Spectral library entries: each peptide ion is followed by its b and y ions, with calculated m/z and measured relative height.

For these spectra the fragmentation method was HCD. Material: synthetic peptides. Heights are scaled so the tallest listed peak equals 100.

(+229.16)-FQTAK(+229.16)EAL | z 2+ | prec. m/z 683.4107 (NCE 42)
{"mz": 989.583, "i": 23} "y7"
{"mz": 861.524, "i": 37} "y6"
{"mz": 760.477, "i": 35} "y5"
{"mz": 689.440, "i": 43} "y4"
{"mz": 677.382, "i": 47} "b4"
{"mz": 617.863, "i": 17} "b7(2+)"
{"mz": 606.345, "i": 61} "b3"
{"mz": 582.345, "i": 45} "b6(2+)"
{"mz": 517.824, "i": 31} "b5(2+)"
{"mz": 505.297, "i": 88} "b2"
{"mz": 377.239, "i": 100} "b1"
{"mz": 132.102, "i": 6} "y1"

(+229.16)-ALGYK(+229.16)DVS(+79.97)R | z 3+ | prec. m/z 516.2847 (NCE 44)
{"mz": 634.376, "i": 16} "b4"
{"mz": 603.368, "i": 4} "b7(2+)"
{"mz": 553.834, "i": 100} "b6(2+)"
{"mz": 496.321, "i": 26} "b5(2+)"
{"mz": 471.313, "i": 47} "b3"
{"mz": 414.291, "i": 28} "b2"
{"mz": 301.207, "i": 59} "b1"
{"mz": 175.119, "i": 40} "y1"

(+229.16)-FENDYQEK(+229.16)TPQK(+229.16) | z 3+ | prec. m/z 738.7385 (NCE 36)
{"mz": 1613.821, "i": 2} "b9"
{"mz": 1512.773, "i": 2} "b8"
{"mz": 1316.794, "i": 1} "y7"
{"mz": 1188.735, "i": 3} "y6"
{"mz": 1155.516, "i": 13} "b7"
{"mz": 1059.693, "i": 4} "y5"
{"mz": 1026.473, "i": 11} "b6"
{"mz": 919.970, "i": 16} "b11(2+)"
{"mz": 919.488, "i": 12} "y11(2+)"
{"mz": 898.414, "i": 11} "b5"
{"mz": 854.967, "i": 11} "y10(2+)"
{"mz": 807.414, "i": 26} "b9(2+)"
{"mz": 797.946, "i": 5} "y9(2+)"
{"mz": 756.890, "i": 31} "b8(2+)"
{"mz": 740.432, "i": 49} "y8(2+)"
{"mz": 735.351, "i": 65} "b4"
{"mz": 702.435, "i": 30} "y4"
{"mz": 658.901, "i": 8} "y7(2+)"
{"mz": 620.324, "i": 8} "b3"
{"mz": 601.387, "i": 100} "y3"
{"mz": 594.871, "i": 11} "y6(2+)"
{"mz": 530.350, "i": 29} "y5(2+)"
{"mz": 506.281, "i": 21} "b2"
{"mz": 504.334, "i": 8} "y2"
{"mz": 377.239, "i": 20} "b1"
{"mz": 376.276, "i": 35} "y1"
{"mz": 301.197, "i": 4} "y3(2+)"

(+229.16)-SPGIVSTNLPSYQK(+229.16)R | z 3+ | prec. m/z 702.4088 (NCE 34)
{"mz": 1521.859, "i": 4} "y11"
{"mz": 1422.790, "i": 6} "y10"
{"mz": 1234.711, "i": 5} "y8"
{"mz": 1098.636, "i": 9} "b9"
{"mz": 1007.584, "i": 56} "y6"
{"mz": 985.552, "i": 23} "b8"
{"mz": 966.054, "i": 15} "b14(2+)"
{"mz": 910.531, "i": 3} "y5"
{"mz": 895.012, "i": 100} "y14(2+)"
{"mz": 871.509, "i": 8} "b7"
{"mz": 846.486, "i": 7} "y13(2+)"
{"mz": 823.499, "i": 5} "y4"
{"mz": 817.975, "i": 5} "y12(2+)"
{"mz": 770.461, "i": 11} "b6"
{"mz": 761.433, "i": 19} "y11(2+)"
{"mz": 711.899, "i": 28} "y10(2+)"
{"mz": 683.429, "i": 30} "b5"
{"mz": 668.383, "i": 9} "y9(2+)"
{"mz": 660.435, "i": 2} "y3"
{"mz": 617.859, "i": 9} "y8(2+)"
{"mz": 584.361, "i": 46} "b4"
{"mz": 560.837, "i": 12} "y7(2+)"
{"mz": 504.295, "i": 41} "y6(2+)"
{"mz": 471.276, "i": 11} "b3"
{"mz": 412.253, "i": 2} "y4(2+)"
{"mz": 317.202, "i": 97} "b1"
{"mz": 266.692, "i": 2} "y2(2+)"
{"mz": 175.119, "i": 23} "y1"

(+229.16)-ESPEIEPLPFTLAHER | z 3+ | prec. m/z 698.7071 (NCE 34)
{"mz": 1180.647, "i": 24} "y10"
{"mz": 1124.604, "i": 13} "b8"
{"mz": 1083.595, "i": 3} "y9"
{"mz": 1011.520, "i": 5} "b7"
{"mz": 970.510, "i": 100} "y8"
{"mz": 914.467, "i": 80} "b6"
{"mz": 873.458, "i": 12} "y7"
{"mz": 785.424, "i": 32} "b5"
{"mz": 726.389, "i": 25} "y6"
{"mz": 672.340, "i": 75} "b4"
{"mz": 625.342, "i": 8} "y5"
{"mz": 512.258, "i": 13} "y4"
{"mz": 485.759, "i": 29} "y8(2+)"
{"mz": 446.245, "i": 13} "b2"
{"mz": 441.220, "i": 3} "y3"
{"mz": 437.233, "i": 3} "y7(2+)"
{"mz": 359.213, "i": 6} "b1"
{"mz": 304.162, "i": 2} "y2"
{"mz": 175.119, "i": 10} "y1"

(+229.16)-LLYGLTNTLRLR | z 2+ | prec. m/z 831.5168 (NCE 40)
{"mz": 1319.779, "i": 6} "y11"
{"mz": 1218.729, "i": 5} "b9"
{"mz": 1206.695, "i": 11} "y10"
{"mz": 1105.646, "i": 6} "b8"
{"mz": 1043.632, "i": 10} "y9"
{"mz": 1004.598, "i": 9} "b7"
{"mz": 986.611, "i": 4} "y8"
{"mz": 890.555, "i": 10} "b6"
{"mz": 873.526, "i": 4} "y7"
{"mz": 789.507, "i": 16} "b5"
{"mz": 772.479, "i": 3} "y6"
{"mz": 744.461, "i": 6} "b11(2+)"
{"mz": 687.919, "i": 13} "b10(2+)"
{"mz": 676.423, "i": 26} "b4"
{"mz": 619.402, "i": 18} "b3"
{"mz": 603.851, "i": 2} "y10(2+)"
{"mz": 557.388, "i": 3} "y4"
{"mz": 456.338, "i": 53} "b2"
{"mz": 444.304, "i": 4} "y3"
{"mz": 343.254, "i": 100} "b1"
{"mz": 288.203, "i": 10} "y2"
{"mz": 175.119, "i": 34} "y1"

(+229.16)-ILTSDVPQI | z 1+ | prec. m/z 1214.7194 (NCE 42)
{"mz": 858.513, "i": 2} "b6"
{"mz": 759.445, "i": 90} "b5"
{"mz": 644.418, "i": 11} "b4"
{"mz": 557.386, "i": 25} "b3"
{"mz": 456.338, "i": 47} "b2"
{"mz": 357.213, "i": 6} "y3"
{"mz": 343.254, "i": 100} "b1"
{"mz": 260.160, "i": 2} "y2"

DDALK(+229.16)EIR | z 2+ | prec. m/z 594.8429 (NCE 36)
{"mz": 1014.567, "i": 12} "b7"
{"mz": 901.483, "i": 35} "b6"
{"mz": 774.503, "i": 2} "y4"
{"mz": 772.440, "i": 14} "b5"
{"mz": 537.329, "i": 53} "y7(2+)"
{"mz": 507.787, "i": 1} "b7(2+)"
{"mz": 479.816, "i": 100} "y6(2+)"
{"mz": 451.245, "i": 3} "b6(2+)"
{"mz": 444.297, "i": 3} "y5(2+)"
{"mz": 417.246, "i": 3} "y3"
{"mz": 387.755, "i": 2} "y4(2+)"
{"mz": 386.724, "i": 4} "b5(2+)"
{"mz": 302.098, "i": 12} "b3"
{"mz": 288.203, "i": 64} "y2"
{"mz": 231.061, "i": 8} "b2"
{"mz": 175.119, "i": 44} "y1"

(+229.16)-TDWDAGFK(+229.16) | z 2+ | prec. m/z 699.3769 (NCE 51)
{"mz": 875.410, "i": 3} "b6"
{"mz": 818.388, "i": 2} "b5"
{"mz": 747.351, "i": 40} "b4"
{"mz": 651.403, "i": 8} "y4"
{"mz": 632.324, "i": 8} "b3"
{"mz": 580.366, "i": 8} "y3"
{"mz": 523.344, "i": 6} "y2"
{"mz": 446.245, "i": 100} "b2"
{"mz": 376.276, "i": 24} "y1"
{"mz": 331.218, "i": 33} "b1"

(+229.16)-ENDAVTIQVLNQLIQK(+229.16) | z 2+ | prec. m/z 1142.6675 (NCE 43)
{"mz": 1199.647, "i": 6} "b9"
{"mz": 1100.578, "i": 22} "b8"
{"mz": 1085.688, "i": 7} "y7"
{"mz": 972.520, "i": 14} "b7"
{"mz": 859.436, "i": 34} "b6"
{"mz": 758.388, "i": 44} "b5"
{"mz": 659.320, "i": 58} "b4"
{"mz": 617.418, "i": 13} "y3"
{"mz": 588.283, "i": 100} "b3"
{"mz": 504.334, "i": 29} "y2"
{"mz": 473.256, "i": 11} "b2"
{"mz": 376.276, "i": 37} "y1"
{"mz": 359.213, "i": 15} "b1"

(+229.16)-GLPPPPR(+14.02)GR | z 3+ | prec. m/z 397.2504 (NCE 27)
{"mz": 790.468, "i": 3} "y7"
{"mz": 693.415, "i": 7} "y6"
{"mz": 596.363, "i": 14} "y5"
{"mz": 499.310, "i": 11} "y4"
{"mz": 497.328, "i": 6} "b3"
{"mz": 400.276, "i": 100} "b2"
{"mz": 395.738, "i": 39} "y7(2+)"
{"mz": 347.211, "i": 3} "y6(2+)"
{"mz": 298.685, "i": 3} "y5(2+)"
{"mz": 287.192, "i": 4} "b1"
{"mz": 232.140, "i": 3} "y2"
{"mz": 175.119, "i": 6} "y1"